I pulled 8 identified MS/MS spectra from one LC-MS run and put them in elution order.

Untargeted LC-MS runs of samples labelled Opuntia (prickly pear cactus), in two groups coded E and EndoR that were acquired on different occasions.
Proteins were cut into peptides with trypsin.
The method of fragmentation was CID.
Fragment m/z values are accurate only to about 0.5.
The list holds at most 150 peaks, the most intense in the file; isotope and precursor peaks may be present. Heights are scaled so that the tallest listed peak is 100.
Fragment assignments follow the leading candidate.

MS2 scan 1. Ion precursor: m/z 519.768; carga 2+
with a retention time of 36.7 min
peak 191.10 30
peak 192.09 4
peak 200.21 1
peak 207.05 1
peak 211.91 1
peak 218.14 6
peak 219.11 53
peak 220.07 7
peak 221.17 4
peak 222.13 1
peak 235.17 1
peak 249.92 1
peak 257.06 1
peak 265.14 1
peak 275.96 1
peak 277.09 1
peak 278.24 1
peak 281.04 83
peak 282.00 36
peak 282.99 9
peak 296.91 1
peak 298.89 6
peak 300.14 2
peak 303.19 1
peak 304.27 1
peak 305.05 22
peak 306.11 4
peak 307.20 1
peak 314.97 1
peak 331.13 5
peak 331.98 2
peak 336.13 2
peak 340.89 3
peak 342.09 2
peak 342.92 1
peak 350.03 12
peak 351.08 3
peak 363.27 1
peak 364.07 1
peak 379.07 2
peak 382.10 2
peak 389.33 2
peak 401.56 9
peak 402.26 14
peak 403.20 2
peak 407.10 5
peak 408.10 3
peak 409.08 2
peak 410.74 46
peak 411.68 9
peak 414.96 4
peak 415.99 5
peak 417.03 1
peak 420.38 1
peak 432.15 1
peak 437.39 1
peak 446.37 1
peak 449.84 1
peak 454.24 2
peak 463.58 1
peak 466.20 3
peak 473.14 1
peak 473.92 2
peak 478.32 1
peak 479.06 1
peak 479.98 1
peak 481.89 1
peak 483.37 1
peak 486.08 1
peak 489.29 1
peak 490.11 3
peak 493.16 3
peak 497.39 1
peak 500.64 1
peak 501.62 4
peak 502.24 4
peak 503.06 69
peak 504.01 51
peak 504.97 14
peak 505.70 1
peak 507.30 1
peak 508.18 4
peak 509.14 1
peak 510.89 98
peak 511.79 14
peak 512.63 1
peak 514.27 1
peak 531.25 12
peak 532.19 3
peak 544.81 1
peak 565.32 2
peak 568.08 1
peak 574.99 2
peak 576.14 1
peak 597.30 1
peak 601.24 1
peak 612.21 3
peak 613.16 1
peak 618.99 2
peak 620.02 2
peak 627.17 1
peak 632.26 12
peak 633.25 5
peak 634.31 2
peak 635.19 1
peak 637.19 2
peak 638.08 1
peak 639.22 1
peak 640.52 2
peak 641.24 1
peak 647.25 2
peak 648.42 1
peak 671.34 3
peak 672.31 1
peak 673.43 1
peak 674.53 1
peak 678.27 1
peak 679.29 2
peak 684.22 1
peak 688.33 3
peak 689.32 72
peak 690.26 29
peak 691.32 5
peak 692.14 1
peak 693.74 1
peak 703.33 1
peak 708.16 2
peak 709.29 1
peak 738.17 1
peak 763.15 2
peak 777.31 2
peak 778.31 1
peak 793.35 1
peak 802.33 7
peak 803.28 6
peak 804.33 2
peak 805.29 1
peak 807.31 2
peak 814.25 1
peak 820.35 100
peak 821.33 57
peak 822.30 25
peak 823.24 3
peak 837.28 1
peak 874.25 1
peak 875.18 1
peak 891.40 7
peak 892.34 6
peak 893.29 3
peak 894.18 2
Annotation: 820.35 y8, 510.89 precursor-H2O^2, 689.32 y7, 219.11 b2, 410.74 y8^2, 191.10 a2, 402.26 y4, 531.25 y5, 350.03 b3, 632.26 y6, 802.33 y8-H2O, 891.40 y9, 218.14 y2, 407.10 b4, 633.25 y6 M+1, 331.13 y3, 508.18 b5, 671.34 y7-H2O, 351.08 b3 M+1, 490.11 b5-H2O, 532.19 y5 M+1, 708.16 b7, 403.20 y4 M+1, 709.29 b7 M+1, 672.31 y7-H2O M+1, 509.14 b5 M+1
Top hit: FAMGTEAIAK
Certainty: near certain, 99%
Share of listed intensity explained: 45%; Neutral mass: 1037.521 Da

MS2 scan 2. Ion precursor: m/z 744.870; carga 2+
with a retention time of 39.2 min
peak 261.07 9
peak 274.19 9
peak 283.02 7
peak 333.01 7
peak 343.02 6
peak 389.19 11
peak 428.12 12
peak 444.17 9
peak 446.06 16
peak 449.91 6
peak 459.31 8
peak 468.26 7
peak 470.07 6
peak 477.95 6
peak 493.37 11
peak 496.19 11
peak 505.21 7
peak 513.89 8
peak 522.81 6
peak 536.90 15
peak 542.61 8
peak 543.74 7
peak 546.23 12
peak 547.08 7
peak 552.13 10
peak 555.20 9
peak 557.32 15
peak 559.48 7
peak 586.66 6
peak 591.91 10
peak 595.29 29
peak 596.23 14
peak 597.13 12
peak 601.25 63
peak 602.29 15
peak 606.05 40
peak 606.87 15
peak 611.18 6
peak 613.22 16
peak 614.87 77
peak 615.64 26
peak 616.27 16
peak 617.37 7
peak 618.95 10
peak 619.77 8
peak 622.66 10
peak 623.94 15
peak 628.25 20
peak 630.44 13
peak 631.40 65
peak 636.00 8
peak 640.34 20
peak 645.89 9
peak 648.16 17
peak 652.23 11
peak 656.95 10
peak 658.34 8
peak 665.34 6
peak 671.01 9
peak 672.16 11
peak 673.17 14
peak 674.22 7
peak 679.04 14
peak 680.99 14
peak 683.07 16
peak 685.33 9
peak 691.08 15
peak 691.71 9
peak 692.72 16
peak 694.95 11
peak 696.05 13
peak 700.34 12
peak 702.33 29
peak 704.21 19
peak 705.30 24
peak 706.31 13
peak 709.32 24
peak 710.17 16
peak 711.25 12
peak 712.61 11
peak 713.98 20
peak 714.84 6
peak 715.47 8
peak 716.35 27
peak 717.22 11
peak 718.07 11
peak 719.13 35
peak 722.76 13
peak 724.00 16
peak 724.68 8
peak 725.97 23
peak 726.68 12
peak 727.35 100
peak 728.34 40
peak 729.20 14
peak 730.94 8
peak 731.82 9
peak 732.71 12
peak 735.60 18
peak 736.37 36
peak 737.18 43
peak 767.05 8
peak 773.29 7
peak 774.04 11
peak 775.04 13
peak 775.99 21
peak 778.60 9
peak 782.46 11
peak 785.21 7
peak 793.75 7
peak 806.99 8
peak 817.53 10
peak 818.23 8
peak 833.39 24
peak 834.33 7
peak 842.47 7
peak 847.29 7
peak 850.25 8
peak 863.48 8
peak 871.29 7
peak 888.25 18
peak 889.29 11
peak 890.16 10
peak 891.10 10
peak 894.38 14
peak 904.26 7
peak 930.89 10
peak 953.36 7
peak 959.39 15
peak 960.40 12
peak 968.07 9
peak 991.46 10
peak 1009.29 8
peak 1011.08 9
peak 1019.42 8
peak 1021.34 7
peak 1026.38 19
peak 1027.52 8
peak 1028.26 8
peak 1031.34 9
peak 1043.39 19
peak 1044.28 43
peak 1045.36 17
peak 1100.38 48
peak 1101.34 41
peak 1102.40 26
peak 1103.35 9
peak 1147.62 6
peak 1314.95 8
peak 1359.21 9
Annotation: 614.87 y11^2, 601.25 y5, 1100.38 y10, 1101.34 y10 M+1, 716.35 y6, 1043.39 y9, 888.25 b8, 446.06 b4, 602.29 y5 M+1, 428.12 b4-H2O, 717.22 y6 M+1, 672.16 b6, 889.29 b8 M+1, 389.19 b3, 817.53 y7, 261.07 b2, 274.19 y2, 773.29 b7, 871.29 b8-NH3
Top hit: FLQGPETDPETVR
Certainty: near certain, 98%
Share of listed intensity explained: 19%; Neutral mass: 1487.725 Da

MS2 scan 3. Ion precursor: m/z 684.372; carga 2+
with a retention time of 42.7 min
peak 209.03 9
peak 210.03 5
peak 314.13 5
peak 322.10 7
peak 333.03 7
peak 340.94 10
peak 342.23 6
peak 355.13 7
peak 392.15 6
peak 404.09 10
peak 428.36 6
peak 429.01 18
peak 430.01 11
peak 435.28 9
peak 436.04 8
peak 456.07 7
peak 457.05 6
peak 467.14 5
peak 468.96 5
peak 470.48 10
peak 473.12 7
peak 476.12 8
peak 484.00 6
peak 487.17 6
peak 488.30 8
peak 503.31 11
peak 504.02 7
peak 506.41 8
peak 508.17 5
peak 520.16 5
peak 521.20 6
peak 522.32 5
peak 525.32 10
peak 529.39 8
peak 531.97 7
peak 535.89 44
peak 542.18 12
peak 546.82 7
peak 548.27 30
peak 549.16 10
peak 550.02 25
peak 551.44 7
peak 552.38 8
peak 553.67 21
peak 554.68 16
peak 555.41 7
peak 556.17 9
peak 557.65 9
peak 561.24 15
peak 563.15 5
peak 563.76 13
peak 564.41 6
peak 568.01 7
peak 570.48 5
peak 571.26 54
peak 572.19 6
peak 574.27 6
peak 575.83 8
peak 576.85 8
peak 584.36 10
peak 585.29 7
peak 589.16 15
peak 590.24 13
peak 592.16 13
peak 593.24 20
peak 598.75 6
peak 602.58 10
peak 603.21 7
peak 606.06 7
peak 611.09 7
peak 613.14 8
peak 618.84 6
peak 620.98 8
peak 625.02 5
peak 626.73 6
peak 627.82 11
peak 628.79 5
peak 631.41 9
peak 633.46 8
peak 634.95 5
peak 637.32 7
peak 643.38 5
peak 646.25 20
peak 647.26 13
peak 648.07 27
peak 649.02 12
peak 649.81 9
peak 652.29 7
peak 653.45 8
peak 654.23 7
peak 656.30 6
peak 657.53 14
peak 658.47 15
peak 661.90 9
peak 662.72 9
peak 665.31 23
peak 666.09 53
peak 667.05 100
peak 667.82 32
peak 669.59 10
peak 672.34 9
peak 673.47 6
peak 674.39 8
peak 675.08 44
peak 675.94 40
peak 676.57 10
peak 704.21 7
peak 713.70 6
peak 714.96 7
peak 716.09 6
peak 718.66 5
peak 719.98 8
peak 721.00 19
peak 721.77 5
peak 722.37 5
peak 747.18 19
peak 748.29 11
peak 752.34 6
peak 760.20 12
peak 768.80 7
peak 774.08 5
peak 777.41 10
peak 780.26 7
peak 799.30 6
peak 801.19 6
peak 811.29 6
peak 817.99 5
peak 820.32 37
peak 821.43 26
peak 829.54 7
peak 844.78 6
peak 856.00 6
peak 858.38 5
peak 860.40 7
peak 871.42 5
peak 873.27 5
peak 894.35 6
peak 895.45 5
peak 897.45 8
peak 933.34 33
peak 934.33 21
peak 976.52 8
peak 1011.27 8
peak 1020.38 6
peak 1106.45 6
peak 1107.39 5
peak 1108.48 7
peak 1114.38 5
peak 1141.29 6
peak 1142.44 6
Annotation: 571.26 y10^2, 535.89 y9^2, 675.08 precursor-H2O^2, 820.32 y7, 933.34 y8, 548.27 b5, 934.33 y8 M+1, 592.16 y5, 627.82 y11^2, 549.16 b5 M+1, 435.28 b4, 209.03 b2-H2O, 976.52 b9, 704.21 y6-NH3, 521.20 y4, 392.15 y3
Top hit: LLAHLVEAEMNK
Certainty: near certain, 99%
Share of listed intensity explained: 20%; Neutral mass: 1366.729 Da

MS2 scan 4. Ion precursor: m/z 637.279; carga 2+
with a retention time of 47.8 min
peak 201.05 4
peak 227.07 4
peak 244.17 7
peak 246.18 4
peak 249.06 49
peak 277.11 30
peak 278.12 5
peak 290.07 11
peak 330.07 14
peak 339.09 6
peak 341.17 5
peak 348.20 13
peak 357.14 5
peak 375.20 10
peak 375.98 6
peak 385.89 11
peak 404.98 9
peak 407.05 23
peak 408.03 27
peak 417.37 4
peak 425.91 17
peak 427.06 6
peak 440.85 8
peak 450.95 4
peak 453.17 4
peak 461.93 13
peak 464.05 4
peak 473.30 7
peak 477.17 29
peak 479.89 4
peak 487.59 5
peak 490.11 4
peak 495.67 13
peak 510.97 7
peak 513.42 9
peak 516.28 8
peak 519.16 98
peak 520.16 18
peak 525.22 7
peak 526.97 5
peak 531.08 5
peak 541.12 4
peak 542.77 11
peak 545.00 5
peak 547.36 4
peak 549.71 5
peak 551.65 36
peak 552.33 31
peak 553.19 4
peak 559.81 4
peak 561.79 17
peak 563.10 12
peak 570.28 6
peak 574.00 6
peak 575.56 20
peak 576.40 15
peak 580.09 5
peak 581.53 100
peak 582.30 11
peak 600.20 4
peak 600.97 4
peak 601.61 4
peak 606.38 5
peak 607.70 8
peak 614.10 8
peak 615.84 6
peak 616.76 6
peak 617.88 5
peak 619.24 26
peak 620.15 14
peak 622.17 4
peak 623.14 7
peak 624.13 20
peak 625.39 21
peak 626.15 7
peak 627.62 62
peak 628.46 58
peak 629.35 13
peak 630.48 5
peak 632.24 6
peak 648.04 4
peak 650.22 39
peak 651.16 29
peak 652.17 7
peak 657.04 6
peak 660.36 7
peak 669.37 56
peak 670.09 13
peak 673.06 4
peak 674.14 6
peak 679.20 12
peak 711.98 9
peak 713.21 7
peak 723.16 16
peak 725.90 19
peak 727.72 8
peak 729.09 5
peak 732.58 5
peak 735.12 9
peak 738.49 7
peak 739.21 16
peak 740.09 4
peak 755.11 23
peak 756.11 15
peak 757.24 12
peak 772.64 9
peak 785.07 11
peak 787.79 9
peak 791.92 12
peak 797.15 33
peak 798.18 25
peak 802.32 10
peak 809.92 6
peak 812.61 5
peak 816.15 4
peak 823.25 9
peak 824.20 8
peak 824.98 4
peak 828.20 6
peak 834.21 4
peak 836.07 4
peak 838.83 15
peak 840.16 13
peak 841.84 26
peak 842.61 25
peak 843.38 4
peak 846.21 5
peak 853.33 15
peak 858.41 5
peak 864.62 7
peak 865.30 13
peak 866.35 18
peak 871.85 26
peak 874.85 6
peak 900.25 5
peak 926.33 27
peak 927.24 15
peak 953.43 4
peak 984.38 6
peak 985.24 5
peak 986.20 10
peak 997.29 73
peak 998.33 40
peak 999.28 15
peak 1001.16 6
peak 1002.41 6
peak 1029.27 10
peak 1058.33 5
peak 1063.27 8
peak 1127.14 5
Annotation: 519.16 y5, 997.29 y9, 249.06 a2, 998.33 y9 M+1, 650.22 y6, 797.15 y7, 277.11 b2, 477.17 b4, 926.33 y8, 520.16 y5 M+1, 927.24 y8 M+1, 330.07 b3-H2O, 348.20 b3, 290.07 y2, 404.98 y3, 984.38 b9, 632.24 y6-H2O, 985.24 b9 M+1
Top hit: YLAEFMGGDDR
Certainty: near certain, 99%
Share of listed intensity explained: 25%; Neutral mass: 1272.543 Da

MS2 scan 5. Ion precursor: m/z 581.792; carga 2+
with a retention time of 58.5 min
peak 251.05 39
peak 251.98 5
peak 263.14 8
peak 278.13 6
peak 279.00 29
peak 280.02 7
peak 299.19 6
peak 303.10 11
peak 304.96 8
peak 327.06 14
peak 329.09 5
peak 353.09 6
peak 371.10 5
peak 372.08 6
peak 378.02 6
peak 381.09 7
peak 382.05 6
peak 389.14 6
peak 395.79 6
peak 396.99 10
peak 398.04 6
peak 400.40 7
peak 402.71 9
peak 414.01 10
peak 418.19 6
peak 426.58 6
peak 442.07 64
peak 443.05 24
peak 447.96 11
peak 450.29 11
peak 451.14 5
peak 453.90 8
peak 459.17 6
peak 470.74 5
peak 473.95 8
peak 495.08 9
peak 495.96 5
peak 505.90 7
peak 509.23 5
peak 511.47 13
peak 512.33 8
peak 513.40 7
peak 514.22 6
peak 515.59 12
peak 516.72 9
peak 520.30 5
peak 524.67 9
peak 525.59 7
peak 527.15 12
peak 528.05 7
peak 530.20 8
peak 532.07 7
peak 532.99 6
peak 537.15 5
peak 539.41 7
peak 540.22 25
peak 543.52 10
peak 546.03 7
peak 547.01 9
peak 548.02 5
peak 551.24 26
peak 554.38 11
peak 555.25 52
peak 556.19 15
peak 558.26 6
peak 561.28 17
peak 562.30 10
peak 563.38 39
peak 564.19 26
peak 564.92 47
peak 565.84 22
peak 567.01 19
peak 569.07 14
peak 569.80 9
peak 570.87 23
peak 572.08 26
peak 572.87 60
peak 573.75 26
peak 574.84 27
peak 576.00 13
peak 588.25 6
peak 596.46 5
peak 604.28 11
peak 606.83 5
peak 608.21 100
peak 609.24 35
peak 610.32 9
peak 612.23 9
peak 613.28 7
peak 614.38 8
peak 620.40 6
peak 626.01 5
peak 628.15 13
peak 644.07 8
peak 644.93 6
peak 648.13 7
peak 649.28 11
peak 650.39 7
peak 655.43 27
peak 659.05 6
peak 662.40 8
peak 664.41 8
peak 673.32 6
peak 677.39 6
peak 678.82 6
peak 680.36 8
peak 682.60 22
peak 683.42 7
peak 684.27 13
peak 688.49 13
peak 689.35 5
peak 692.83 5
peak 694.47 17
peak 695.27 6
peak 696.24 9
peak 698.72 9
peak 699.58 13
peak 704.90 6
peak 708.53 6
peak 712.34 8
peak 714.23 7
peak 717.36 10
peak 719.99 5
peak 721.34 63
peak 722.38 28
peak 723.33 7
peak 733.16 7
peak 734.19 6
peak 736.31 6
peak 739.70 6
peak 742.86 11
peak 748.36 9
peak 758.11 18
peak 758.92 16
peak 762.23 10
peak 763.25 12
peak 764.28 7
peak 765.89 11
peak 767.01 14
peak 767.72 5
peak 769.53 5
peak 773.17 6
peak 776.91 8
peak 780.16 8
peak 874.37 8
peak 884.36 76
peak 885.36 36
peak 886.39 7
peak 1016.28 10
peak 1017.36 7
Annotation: 608.21 y6, 884.36 y8, 442.07 b3, 721.34 y7, 572.87 precursor-H2O^2, 555.25 b4, 251.05 a2, 885.36 y8 M+1, 609.24 y6 M+1, 279.00 b2, 722.38 y7 M+1, 551.24 y5, 443.05 b3 M+1, 556.19 b4 M+1, 527.15 a4, 450.29 y4, 303.10 y3, 414.01 a3, 612.23 b5, 537.15 b4-H2O
Top hit: DYYLGTFGVK
Certainty: near certain, 99%
Share of listed intensity explained: 36%; Neutral mass: 1161.569 Da

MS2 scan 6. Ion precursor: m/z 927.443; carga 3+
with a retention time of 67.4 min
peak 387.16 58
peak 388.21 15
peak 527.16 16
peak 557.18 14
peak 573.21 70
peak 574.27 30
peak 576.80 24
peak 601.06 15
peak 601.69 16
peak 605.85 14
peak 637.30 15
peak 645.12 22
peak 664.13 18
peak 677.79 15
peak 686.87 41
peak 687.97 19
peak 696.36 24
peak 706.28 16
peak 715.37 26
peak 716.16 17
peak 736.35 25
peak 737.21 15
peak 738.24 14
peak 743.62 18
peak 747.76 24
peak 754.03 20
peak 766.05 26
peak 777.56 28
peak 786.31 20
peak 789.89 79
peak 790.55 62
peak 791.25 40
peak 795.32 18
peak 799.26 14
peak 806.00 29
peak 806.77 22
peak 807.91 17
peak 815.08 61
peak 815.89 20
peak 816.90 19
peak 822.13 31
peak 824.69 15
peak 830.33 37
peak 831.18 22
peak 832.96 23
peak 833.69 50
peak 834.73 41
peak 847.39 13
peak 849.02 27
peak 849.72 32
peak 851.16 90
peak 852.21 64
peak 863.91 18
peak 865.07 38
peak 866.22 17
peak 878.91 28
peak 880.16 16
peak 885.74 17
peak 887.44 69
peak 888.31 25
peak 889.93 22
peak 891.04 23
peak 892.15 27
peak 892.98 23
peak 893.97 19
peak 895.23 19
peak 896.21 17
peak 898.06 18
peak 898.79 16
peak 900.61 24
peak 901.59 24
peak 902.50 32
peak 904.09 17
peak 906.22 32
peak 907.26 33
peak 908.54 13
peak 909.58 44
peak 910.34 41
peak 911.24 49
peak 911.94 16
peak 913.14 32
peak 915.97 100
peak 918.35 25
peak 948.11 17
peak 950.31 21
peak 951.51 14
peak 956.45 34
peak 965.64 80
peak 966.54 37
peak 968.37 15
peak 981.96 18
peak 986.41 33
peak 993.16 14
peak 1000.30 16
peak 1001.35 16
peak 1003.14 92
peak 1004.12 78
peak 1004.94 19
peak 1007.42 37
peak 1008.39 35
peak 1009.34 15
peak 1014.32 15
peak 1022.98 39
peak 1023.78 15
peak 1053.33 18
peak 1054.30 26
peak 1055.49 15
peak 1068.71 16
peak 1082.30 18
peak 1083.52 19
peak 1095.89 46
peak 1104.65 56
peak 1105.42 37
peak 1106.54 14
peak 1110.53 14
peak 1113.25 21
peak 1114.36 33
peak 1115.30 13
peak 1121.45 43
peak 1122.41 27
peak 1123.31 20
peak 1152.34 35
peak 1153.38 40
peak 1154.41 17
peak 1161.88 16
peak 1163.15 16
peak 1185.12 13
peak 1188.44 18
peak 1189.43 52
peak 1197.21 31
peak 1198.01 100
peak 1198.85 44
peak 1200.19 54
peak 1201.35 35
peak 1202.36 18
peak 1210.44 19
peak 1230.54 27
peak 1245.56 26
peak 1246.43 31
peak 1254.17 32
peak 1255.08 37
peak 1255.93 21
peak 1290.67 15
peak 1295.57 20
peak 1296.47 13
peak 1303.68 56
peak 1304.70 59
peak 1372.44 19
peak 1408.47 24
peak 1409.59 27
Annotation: 915.97 b19^2, 1198.01 b23^2, 965.64 b20^2, 573.21 y4, 887.44 b18^2, 815.08 y14^2, 387.16 y3, 1303.68 b25^2, 1104.65 b22^2, 911.24 b9, 1121.45 y9, 686.87 b14^2, 1022.98 b21^2, 830.33 b17^2, 1007.42 y8, 1152.34 b12, 1254.17 b24^2, 574.27 y4 M+1, 1122.41 y9 M+1, 715.37 b15^2, 736.35 y5, 576.80 b12^2, 1408.47 y12, 950.31 y7, 786.31 y13^2, 1372.44 b14, 1053.33 b11, 527.16 b11^2, 388.21 y3 M+1, 951.51 y7 M+1
Top hit: C[+57.0215]GTALDHGVAAVGYGTENGVDYWIVR
Certainty: near certain, 99%
Share of listed intensity explained: 28%; Neutral mass: 2779.307 Da

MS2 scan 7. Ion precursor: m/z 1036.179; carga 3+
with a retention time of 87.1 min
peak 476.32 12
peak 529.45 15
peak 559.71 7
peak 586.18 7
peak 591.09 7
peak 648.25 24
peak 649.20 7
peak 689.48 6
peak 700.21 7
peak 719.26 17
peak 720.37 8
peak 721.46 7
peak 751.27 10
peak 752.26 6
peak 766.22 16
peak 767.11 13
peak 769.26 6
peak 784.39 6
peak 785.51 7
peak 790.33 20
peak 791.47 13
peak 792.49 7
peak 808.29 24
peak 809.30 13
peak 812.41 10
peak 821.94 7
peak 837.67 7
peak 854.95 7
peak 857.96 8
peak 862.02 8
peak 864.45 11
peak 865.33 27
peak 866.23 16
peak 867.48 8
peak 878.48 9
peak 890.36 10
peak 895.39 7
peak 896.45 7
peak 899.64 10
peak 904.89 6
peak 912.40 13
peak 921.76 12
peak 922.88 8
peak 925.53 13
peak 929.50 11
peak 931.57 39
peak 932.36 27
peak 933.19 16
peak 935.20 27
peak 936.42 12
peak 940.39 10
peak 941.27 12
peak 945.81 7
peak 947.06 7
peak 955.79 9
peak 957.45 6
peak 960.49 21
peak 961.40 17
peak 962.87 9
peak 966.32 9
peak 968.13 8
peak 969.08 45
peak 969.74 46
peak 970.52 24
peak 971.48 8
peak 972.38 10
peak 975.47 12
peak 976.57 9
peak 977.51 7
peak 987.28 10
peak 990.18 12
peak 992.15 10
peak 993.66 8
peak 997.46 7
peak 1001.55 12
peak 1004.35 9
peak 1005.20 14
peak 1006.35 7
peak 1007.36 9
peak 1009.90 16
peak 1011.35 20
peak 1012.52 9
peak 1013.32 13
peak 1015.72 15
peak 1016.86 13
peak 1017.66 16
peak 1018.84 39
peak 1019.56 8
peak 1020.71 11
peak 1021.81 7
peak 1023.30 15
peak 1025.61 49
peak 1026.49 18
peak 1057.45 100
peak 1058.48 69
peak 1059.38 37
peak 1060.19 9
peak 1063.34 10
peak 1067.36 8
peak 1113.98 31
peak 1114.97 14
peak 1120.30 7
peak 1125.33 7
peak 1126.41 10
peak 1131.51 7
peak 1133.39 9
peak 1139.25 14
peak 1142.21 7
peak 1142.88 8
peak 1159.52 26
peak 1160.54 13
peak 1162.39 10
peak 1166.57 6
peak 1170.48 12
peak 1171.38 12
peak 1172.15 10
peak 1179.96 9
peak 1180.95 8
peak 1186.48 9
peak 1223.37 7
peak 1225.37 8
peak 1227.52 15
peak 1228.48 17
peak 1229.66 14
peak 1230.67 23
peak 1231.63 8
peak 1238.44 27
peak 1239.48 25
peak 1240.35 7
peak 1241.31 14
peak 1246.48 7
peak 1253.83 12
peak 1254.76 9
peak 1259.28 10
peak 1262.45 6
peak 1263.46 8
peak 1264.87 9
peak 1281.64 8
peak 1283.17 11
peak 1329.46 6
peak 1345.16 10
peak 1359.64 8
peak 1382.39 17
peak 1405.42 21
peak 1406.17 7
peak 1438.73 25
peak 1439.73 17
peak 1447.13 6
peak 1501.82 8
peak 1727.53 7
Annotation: 1057.45 y11, 1058.48 y11 M+1, 1025.61 b19^2, 969.08 b18^2, 931.57 b17-H2O^2, 1113.98 y23-H2O^2 or y23-NH3^2, 1238.44 b10, 935.20 y20^2, 1239.48 b10 M+1, 648.25 y6, 960.49 y10, 790.33 y8, 719.26 y7, 766.22 b6, 1227.52 y13, 791.47 y8 M+1, 476.32 y4, 940.39 b17^2, 720.37 y7 M+1, 1359.64 b27^2, 1281.64 y14-NH3, 821.94 y18^2, 649.20 y6 M+1, 1125.33 b9, 904.89 b16^2
Top hit: FFPNEMPDFIPETAATAGIPAVAAGDSLTR
Certainty: very likely, 90%
Share of listed intensity explained: 30%; Neutral mass: 3105.515 Da

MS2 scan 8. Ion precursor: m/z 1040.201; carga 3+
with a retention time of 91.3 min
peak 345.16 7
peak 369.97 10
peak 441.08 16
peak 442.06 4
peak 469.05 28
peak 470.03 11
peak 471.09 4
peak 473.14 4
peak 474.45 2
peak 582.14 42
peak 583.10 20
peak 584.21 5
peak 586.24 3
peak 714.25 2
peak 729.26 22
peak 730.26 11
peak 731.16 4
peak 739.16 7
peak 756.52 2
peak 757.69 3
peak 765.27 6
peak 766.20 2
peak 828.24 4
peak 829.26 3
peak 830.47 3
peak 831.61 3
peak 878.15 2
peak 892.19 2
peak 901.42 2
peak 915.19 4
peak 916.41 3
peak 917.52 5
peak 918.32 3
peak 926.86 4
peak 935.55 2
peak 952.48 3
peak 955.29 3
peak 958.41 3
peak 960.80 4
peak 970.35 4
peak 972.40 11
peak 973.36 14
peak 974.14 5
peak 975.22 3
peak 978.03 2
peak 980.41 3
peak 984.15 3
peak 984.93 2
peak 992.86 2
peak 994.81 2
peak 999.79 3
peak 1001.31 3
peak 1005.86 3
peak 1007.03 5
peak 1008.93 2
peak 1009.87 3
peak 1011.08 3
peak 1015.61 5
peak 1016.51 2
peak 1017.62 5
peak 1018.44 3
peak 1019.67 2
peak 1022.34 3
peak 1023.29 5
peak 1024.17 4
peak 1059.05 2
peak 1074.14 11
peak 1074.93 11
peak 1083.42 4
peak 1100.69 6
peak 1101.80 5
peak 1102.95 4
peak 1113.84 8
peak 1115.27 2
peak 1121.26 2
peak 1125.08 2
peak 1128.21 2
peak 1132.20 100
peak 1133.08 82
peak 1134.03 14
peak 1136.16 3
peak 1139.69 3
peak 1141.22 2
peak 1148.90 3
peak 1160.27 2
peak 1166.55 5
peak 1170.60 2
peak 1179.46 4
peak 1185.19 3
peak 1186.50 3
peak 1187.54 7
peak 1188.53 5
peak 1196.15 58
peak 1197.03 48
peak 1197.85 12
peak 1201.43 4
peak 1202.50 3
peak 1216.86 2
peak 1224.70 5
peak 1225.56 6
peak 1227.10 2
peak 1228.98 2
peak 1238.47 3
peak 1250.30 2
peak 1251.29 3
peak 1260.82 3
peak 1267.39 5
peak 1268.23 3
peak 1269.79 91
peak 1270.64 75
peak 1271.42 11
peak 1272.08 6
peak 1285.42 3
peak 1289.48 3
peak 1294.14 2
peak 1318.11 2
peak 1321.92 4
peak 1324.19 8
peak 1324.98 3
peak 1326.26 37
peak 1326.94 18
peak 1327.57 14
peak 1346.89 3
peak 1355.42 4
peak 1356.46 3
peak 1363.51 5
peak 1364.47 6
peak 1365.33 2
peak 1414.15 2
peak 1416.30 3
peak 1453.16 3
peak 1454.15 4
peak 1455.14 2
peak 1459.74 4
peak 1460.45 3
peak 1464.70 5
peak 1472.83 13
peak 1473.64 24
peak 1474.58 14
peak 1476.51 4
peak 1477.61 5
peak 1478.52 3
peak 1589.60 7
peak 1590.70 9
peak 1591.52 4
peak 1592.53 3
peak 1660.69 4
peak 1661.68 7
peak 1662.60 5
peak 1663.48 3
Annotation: 1472.83 b27^2, 972.40 y9, 1074.14 b19^2, 345.16 y3
Top hit: LC[+57.0215]QLLDEYSQILIASADNVGSNQLQGIR
Certainty: very likely, 90%
Share of listed intensity explained: 3%; Neutral mass: 3117.581 Da